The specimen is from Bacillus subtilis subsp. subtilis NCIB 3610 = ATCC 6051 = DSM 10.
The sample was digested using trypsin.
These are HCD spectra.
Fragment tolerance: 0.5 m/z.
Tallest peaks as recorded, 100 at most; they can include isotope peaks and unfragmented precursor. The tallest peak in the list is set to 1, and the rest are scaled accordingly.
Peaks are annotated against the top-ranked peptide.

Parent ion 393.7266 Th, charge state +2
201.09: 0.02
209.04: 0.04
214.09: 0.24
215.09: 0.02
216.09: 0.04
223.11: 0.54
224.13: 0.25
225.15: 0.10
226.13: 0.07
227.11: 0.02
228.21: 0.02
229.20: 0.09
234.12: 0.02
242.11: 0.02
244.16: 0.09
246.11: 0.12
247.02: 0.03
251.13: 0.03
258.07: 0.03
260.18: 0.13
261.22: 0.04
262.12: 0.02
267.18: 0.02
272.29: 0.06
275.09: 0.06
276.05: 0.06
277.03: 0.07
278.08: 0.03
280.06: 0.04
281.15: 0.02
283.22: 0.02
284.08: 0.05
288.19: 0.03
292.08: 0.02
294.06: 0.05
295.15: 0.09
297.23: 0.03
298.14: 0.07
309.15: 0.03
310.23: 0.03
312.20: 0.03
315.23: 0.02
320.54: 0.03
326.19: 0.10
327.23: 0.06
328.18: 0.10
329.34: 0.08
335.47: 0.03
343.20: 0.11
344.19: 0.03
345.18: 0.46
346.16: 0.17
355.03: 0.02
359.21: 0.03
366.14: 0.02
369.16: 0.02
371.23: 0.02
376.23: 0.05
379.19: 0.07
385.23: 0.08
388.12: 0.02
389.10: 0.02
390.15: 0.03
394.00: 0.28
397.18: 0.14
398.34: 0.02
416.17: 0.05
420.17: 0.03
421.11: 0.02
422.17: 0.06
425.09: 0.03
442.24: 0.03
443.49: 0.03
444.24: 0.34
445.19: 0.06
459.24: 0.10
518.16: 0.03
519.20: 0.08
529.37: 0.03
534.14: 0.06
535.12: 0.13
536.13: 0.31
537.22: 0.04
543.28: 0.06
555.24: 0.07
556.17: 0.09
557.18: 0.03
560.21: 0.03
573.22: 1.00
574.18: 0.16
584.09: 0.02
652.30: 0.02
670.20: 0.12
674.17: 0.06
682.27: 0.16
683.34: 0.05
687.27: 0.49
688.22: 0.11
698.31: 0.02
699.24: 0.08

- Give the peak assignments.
  y2 +AR (246.11) | y3 +V (345.18) | y4 +V (444.24) | y4^2 (223.11) | y5 +E (573.22) | y6 +N (687.27) | b2 +VN (214.09) | b3 +E (343.20) | b4 +V (442.24) | y3-17 (328.18) | y5-18 (555.24) | b3-17 (326.19) | y4 iso1 (445.19) | y5 iso1 (574.18) | y6 iso1 (688.22)

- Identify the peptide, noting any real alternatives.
  VNEVVAR, secure

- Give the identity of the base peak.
  The signal at m/z 573.22 is annotated y5: the last 5 residues (EVVAR), charge 1+.

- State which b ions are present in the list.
  b2, b3 and b4.